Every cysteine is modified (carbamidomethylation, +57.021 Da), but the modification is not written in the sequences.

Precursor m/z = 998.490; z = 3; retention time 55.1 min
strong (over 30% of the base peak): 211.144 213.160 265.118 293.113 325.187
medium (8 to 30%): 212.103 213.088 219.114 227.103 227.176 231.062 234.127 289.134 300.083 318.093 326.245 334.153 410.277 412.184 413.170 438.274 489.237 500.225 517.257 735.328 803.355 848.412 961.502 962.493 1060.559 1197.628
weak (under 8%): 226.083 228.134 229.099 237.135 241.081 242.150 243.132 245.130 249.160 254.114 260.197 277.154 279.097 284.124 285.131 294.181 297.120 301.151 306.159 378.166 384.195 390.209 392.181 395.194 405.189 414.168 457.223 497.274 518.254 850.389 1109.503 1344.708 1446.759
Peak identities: 517.26 is y5; 735.33 is y7; 848.41 is y8; 961.50 is y9; 1060.56 is y10; 1197.63 is y11; 1344.71 is y12; 213.16 is b2; 326.25 is b3; 500.23 is y5-NH3; 300.08 is int DDS-H2O; 318.09 is int DDS; 378.17 is int ETF
Best match: IVIIDDSLYEEEETFHVLLSMPMGGR 90%
Elemental formula: C133H209N31O43S2; Matched intensity: 32%; Organism: Homo sapiens; Order taken from the database: I1-V2, I4-T14, S20-M21, P22-R26

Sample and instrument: The biological material was derived from Homo sapiens. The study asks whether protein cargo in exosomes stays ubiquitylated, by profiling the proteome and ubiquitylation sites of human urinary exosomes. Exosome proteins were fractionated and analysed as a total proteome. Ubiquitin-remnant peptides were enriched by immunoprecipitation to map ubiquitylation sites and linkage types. The sample: material: urinary exosomes. Digest: trypsin. Fragmentation type: HCD.